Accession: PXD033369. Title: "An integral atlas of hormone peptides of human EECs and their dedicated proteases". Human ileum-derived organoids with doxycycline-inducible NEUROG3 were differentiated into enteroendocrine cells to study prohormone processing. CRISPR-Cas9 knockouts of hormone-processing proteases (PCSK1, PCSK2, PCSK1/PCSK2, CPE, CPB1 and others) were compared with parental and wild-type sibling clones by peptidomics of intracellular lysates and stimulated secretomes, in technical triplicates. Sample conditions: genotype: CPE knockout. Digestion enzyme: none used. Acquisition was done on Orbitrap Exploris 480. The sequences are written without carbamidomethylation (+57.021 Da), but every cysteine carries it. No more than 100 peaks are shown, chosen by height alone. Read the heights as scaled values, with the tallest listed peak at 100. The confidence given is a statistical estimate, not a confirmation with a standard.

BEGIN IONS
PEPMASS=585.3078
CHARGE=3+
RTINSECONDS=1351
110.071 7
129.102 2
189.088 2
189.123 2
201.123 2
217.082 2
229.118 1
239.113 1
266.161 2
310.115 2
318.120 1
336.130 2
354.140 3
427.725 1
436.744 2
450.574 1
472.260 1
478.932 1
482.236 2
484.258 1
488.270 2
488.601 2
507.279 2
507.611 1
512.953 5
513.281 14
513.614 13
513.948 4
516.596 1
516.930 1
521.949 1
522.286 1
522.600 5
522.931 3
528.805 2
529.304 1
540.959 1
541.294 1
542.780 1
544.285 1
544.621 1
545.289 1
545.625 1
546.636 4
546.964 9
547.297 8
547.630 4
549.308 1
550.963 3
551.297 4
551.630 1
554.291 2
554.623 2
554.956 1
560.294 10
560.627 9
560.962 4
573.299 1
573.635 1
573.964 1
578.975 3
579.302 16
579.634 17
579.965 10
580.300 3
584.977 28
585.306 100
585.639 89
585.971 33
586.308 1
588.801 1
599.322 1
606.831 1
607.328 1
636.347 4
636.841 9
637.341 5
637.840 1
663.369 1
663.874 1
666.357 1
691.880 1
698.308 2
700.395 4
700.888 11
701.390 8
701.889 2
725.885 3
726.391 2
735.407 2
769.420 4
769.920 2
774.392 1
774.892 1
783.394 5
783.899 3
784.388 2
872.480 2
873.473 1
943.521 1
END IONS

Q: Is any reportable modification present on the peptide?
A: None to report.

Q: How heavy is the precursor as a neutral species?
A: 1752.902 Da, i.e. (m/z − 1.00728) × 3.

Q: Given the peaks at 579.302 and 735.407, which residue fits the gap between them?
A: For a gap of 156.105, the match is arginine (R), with residue mass 156.101.

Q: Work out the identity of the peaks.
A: parent+++ 585.306, parent+++ iso1 585.639, parent+++ iso2 585.971, y5 579.302, y13+++ 513.281, y13+++ iso1 513.614, y12++ 700.888, y11++ 636.841, y14+++ 546.964, y12++ iso1 701.390, int RFKD 547.297, imm H 110.071, y11++ iso1 637.341, b13++ 783.394, y13+++ iso2 513.948, y13++ 769.420, b13++ iso1 783.899, b3 354.140, b12++ 725.885, y5 iso1 580.300, b3-H2O 336.130, b4 482.236, y13++ iso1 769.920, y9++ 528.805, b12++ iso1 726.391, int HK 266.161, y7 872.480, y12++ iso2 701.889, y2 189.123, a2 189.088, int DL-CO 201.123, y7++ 436.744, b6 698.308, y6 735.407, b2 217.082, y8 943.521, int TH 239.113, b13-NH3++ 774.892, int DL 229.118, y12-H2O++ 691.880, y9++ iso1 529.304, b13-H2O++ 774.392, parent+++ iso3 586.308, y11++ iso2 637.840, y8++ 472.260

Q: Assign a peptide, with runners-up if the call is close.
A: DTHKSEIAHRFKDLG (confidence 0.99)